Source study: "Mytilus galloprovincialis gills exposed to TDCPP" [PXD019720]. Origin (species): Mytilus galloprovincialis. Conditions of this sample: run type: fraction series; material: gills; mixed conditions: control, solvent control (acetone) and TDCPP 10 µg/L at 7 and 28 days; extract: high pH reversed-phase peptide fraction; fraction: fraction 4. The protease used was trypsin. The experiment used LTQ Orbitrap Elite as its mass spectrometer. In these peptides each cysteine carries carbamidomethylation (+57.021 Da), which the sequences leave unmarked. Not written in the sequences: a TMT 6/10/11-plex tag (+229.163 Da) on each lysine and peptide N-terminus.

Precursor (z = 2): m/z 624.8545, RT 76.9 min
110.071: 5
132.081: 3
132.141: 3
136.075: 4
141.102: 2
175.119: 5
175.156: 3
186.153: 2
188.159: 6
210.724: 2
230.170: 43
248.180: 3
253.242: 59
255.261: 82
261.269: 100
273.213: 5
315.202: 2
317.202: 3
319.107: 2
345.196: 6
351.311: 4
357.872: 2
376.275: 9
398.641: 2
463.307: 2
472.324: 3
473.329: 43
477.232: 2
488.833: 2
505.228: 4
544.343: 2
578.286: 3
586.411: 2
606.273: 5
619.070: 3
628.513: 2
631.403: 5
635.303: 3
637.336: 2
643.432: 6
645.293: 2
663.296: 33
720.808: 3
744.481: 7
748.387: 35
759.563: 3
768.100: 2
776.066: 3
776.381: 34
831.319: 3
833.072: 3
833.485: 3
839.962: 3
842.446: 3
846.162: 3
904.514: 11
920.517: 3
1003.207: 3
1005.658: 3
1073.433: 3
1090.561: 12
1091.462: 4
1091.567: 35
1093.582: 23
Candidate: DCTGLPK (confidence 99%)
PTMs: only the fixed ones; Formula: C48[13C]8H95N11[15N]2O16S; Monoisotopic mass: 1247.6950 Da; Intensity explained: 37%; Backbone bonds with an ion: 6 of 6; Organism: Mytilus galloprovincialis; Observed mass: 1247.694 Da
What each peak is:
110.071: 5 "?"
132.081: 3 "?"
132.141: 3 "?"
136.075: 4 "?"
141.102: 2 "?"
175.119: 5 "?"
175.156: 3 "?"
186.153: 2 "?"
188.159: 6 "?"
210.724: 2 "?"
230.170: 43 "whole tag"
248.180: 3 "?"
253.242: 59 "?"
255.261: 82 "?"
261.269: 100 "?"
273.213: 5 "?"
315.202: 2 "?"
317.202: 3 "a1"
319.107: 2 "int CTG"
345.196: 6 "b1"
351.311: 4 "?"
357.872: 2 "?"
376.275: 9 "y1"
398.641: 2 "?"
463.307: 2 "?"
472.324: 3 "?"
473.329: 43 "y2"
477.232: 2 "a2"
488.833: 2 "?"
505.228: 4 "b2"
544.343: 2 "?"
578.286: 3 "a3"
586.411: 2 "y3"
606.273: 5 "b3"
619.070: 3 "?"
628.513: 2 "?"
631.403: 5 "?"
635.303: 3 "a4"
637.336: 2 "?"
643.432: 6 "y4"
645.293: 2 "b4-H2O"
663.296: 33 "b4"
720.808: 3 "?"
744.481: 7 "y5"
748.387: 35 "a5"
759.563: 3 "?"
768.100: 2 "?"
776.066: 3 "?"
776.381: 34 "b5"
831.319: 3 "?"
833.072: 3 "?"
833.485: 3 "?"
839.962: 3 "?"
842.446: 3 "?"
846.162: 3 "?"
904.514: 11 "y6"
920.517: 3 "?"
1003.207: 3 "?"
1005.658: 3 "?"
1073.433: 3 "?"
1090.561: 12 "?"
1091.462: 4 "?"
1091.567: 35 "?"
1093.582: 23 "?"